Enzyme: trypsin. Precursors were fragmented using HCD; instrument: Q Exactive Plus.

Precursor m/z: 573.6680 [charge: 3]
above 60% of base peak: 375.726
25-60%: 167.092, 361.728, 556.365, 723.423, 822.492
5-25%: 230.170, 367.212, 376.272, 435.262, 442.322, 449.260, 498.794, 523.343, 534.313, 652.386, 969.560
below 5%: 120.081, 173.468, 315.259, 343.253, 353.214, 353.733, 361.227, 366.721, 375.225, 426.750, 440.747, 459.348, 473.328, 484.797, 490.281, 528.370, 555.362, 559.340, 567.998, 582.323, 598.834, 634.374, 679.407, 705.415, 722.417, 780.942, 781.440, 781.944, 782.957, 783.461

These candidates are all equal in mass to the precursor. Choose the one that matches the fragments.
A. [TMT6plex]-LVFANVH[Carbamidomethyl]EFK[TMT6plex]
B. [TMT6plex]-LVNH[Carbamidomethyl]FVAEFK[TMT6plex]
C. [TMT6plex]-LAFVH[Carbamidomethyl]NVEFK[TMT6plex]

[TMT6plex]-LVNH[Carbamidomethyl]FVAEFK[TMT6plex], labeled B. The number of matched b and y ions is 7 for A, 15 for B and 6 for C.

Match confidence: strong
Identified fragments:
F immonium: 120.081
intact tag: 230.170
a1: 315.259
b1: 343.253
b4-18^2+: 366.721
b4-17^2+: 367.212
b4^2+: 375.726
y1: 376.272
b5-17^2+: 440.747
b2: 442.322
b5^2+: 449.260
b6-17^2+: 490.281
b6^2+: 498.794
y2: 523.343
a3: 528.370
b7^2+: 534.313
b3: 556.365
precursor-17^3+: 567.998
y7^2+: 582.323
b8^2+: 598.834
y3-18: 634.374
y3: 652.386
y4-18: 705.415
y4: 723.423
y5: 822.492
y6: 969.560